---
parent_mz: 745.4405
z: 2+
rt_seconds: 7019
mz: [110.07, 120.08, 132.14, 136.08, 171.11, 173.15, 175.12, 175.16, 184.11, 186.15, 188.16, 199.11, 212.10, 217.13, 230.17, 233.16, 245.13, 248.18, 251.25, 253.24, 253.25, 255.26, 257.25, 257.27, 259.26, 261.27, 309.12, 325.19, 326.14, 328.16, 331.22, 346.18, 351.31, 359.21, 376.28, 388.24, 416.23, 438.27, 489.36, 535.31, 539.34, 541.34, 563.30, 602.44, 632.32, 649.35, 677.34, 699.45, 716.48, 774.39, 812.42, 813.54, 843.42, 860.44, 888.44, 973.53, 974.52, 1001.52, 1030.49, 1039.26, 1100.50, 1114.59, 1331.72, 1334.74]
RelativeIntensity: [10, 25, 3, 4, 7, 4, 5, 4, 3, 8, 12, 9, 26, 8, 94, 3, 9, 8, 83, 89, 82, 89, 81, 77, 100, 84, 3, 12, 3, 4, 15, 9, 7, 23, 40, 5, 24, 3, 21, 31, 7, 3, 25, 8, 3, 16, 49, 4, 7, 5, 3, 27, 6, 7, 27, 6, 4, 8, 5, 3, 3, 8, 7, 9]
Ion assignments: 376.28 -> y1 +K[TMT6plex]; 489.36 -> y2 +I; 602.44 -> y3 +I; 716.48 -> y4 +N; 813.54 -> y5 +P; 359.21 -> b1 +[TMT6plex]-E; 416.23 -> b2 +G; 563.30 -> b3 +F; 677.34 -> b4 +N; 774.39 -> b5 +P; 888.44 -> b6 +N; 1001.52 -> b7 +I; 699.45 -> y4-NH3; 331.22 -> a1; 388.24 -> a2; 535.31 -> a3; 649.35 -> a4; 860.44 -> a6; 973.53 -> a7; 325.19 -> internal PNI; 326.14 -> internal NPN; 438.27 -> internal PNII; 120.08 -> imm F; 230.17 -> intact tag
Putative IDs:
* [TMT6plex]-EGFNPNIIK[TMT6plex] - 99%
Modifications: a TMT 6/10/11-plex tag on the N-terminus and a TMT 6/10/11-plex tag on K9
Organism: Mytilus galloprovincialis
Observed mass: 1488.866 Da
Residues the ladder does not order: none

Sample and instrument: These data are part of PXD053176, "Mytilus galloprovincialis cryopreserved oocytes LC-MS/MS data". Source species: Mytilus galloprovincialis. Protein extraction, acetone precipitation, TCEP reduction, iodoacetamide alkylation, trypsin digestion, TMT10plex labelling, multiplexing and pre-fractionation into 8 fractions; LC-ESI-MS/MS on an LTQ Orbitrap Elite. Experimental condition: material: oocytes; multiplexed conditions: seawater control, DMSO 1.5 M, ethylene glycol 1.5 M, each cryoprotectant with flash freezing or monitored slow freezing; fraction: 5. Proteolysis was carried out with trypsin. Run on LTQ Orbitrap Elite.